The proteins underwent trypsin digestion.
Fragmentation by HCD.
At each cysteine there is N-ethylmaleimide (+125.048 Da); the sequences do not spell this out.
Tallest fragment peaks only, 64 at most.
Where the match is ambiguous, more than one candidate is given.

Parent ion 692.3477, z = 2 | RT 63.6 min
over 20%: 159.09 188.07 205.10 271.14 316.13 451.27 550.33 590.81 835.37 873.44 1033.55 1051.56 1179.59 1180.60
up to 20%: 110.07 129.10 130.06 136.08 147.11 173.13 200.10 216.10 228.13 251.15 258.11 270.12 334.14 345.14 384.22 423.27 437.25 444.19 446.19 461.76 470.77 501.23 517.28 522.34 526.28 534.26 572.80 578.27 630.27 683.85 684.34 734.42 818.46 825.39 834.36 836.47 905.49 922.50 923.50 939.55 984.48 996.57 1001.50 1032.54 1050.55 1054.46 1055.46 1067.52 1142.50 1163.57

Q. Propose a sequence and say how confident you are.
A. {"ISLHVPSTSQEW": "99%"}

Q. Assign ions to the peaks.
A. [(550.33, "b(5)"), (316.13, "y(2)-H2O"), (205.10, "y(1)"), (159.09, "immonium W"), (451.27, "b(4)"), (1179.59, "b(11)"), (110.07, "immonium H"), (834.36, "y(7)"), (630.27, "int PSTSQE"), (522.34, "a(5)"), (334.14, "y(2)"), (437.25, "int SLHV"), (922.50, "b(9)"), (345.14, "int SQE"), (423.27, "a(4)"), (734.42, "b(7)"), (501.23, "int PSTSQ"), (446.19, "int TSQE"), (444.19, "y(3)-H2O"), (1032.54, "b(10)-H2O"), (173.13, "a(2)")]

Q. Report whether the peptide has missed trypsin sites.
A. No site was missed.

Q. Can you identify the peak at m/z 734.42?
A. What appears at m/z 734.42 is b(7), namely the first 7 residues (ISLHVPS), charge 1+.

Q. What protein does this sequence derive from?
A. BY PROTMAP: gi|342319354|gb|EGU11303.1| Fatty acid synthase [Rhodotorula glutinis ATCC 204091] (FGENESH: predicted gene_1.266, A0A0K3C7H0, Rhodotorula toruloides), residues 71 to 82 (not unique: other genes encoding it, 3).